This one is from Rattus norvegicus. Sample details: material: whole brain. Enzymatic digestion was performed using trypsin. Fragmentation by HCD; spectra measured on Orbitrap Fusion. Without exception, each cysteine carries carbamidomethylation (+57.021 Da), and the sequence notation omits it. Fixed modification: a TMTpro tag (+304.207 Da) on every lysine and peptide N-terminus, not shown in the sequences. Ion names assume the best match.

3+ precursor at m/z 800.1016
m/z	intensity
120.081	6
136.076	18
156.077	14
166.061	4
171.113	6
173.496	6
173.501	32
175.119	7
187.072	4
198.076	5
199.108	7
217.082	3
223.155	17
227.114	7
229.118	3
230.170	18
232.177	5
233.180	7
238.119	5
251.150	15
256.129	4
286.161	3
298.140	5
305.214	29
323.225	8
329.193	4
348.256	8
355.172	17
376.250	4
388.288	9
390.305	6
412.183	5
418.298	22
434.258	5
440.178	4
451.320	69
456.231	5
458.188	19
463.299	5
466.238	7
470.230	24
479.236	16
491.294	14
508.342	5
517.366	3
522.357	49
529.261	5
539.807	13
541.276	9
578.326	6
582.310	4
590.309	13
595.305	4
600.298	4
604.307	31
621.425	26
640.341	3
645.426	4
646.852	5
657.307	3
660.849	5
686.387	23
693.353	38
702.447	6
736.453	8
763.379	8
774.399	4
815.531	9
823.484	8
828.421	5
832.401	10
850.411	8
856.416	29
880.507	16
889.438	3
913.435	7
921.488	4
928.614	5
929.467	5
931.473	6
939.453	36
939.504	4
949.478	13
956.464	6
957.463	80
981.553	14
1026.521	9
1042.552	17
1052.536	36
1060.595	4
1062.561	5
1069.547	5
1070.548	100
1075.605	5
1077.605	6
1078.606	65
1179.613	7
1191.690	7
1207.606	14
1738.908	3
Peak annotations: 451.320 y1 | 522.357 y2 | 621.425 y3 | 736.453 y4 | 823.484 y5 | 880.507 y6 | 981.553 y7 | 1078.606 y8 | 539.807 y8++ | 1191.690 y9 | 491.294 b1 | 578.326 b2 | 693.353 b3 | 856.416 b4 | 957.463 b5 | 1070.548 b6 | 1207.606 b7 | 604.307 b7++ | 660.849 b8++ | 889.438 b13++ | 1060.595 y8-H2O | 939.453 b5-H2O | 1052.536 b6-H2O | 595.305 b7-H2O++ | 463.299 a1 | 828.421 a4 | 929.467 a5 | 1042.552 a6 | 1179.613 a7 | 171.113 int VA | 199.108 int PT | 223.155 int LH-CO | 238.119 int PTG-H2O | 251.150 int LH | 256.129 int PTG | 458.188 int PTGSD | 136.076 imm(Y) | 305.214 intact tag
Leading candidate: WSDYTLHLPTGSDVAK (secure)
Modifications: only the fixed ones
Molecular formula: C97[13C]14H170N22[15N]4O32
Error: +0.2 ppm
Share of listed intensity explained: 64%
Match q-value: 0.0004
Measured neutral mass: 2397.283 Da
Order not shown by the fragments: none